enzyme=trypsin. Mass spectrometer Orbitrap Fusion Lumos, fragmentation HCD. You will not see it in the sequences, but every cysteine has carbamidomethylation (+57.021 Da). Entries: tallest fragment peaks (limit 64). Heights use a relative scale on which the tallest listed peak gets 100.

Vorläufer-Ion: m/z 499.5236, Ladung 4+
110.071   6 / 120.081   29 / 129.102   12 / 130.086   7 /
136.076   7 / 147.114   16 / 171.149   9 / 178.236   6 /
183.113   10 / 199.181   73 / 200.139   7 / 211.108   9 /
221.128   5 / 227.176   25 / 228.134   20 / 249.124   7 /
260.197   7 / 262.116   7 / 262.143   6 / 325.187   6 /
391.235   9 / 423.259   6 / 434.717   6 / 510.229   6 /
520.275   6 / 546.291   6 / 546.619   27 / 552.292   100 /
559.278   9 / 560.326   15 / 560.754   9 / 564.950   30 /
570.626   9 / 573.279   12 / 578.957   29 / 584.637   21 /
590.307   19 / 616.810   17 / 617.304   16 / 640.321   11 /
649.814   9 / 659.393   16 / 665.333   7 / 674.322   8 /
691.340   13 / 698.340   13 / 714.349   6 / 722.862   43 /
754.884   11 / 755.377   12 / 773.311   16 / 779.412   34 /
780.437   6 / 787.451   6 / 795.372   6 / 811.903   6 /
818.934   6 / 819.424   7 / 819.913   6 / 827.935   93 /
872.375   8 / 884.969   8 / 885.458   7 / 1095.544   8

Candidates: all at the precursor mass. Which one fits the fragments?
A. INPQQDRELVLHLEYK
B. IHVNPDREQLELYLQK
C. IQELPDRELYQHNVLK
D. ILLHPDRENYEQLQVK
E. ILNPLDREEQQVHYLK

Choice E (ILNPLDREEQQVHYLK). Count of matched b and y ions: 4 for A, 1 for B, 2 for C, 6 for D and 13 for E.

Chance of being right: 99%
Peak annotations:
mz,ion
110.071,imm H
129.102,y1-H2O
130.086,y1-NH3
136.076,imm Y
147.114,y1
199.181,a2
200.139,internal-LN-CO
227.176,b2
228.134,internal-LN
260.197,y2
325.187,internal-LNP
423.259,y3
552.292,y13+++
560.326,y4
590.307,y14+++
659.393,y5
714.349,y11-NH3++
722.862,y11++
779.412,y12++
787.451,y6
818.934,y13-H2O++
819.424,y13-NH3++
827.935,y13++
884.969,y14++